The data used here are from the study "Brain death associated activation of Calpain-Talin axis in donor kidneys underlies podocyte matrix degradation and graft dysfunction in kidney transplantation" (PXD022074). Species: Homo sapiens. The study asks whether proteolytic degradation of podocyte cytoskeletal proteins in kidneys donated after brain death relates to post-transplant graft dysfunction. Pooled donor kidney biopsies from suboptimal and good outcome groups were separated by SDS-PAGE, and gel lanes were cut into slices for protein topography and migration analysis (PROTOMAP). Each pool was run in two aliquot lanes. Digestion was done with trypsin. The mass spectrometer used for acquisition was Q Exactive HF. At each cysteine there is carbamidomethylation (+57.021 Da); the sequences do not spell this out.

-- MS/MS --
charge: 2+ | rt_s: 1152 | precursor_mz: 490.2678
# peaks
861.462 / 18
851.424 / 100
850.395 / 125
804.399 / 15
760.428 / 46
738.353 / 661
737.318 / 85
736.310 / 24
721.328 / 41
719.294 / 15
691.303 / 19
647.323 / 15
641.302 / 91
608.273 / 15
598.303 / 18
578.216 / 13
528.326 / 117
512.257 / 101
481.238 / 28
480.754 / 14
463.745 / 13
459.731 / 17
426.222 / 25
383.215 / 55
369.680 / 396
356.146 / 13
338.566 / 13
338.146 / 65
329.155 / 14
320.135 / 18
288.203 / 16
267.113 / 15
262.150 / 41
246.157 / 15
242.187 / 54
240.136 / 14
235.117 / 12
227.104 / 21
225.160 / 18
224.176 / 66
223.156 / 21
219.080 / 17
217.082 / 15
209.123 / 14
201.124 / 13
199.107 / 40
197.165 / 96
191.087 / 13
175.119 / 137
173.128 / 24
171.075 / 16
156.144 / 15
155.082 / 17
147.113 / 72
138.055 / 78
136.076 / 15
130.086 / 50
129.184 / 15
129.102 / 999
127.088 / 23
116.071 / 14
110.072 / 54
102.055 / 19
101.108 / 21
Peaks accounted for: y1 at 175.119 | y2 at 246.157 | y3 at 383.215 | y4 at 512.257 | y5 at 641.302 | y6 at 738.353 | y6++ at 369.680 | y7++ at 426.222 | b2 at 242.187 | y6-NH3 at 721.328 | b2-H2O at 224.176 | b2-NH3 at 225.160 | a1 at 101.108 | int. PE-CO at 199.107 | int. PE at 227.104 | int. EHA-H2O at 320.135 | int. EHA at 338.146 | int. PEE at 356.146 | imm E at 102.055 | imm H at 110.072
Top candidate: KLPEEHAR 99%
Elemental formula: C42H70N14O13 | Theoretical neutral mass: 978.5247 Da | Precursor mass error: -3.7 ppm | Cleavages seen: 7 of 7 | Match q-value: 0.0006 | Neutral mass: 978.521 Da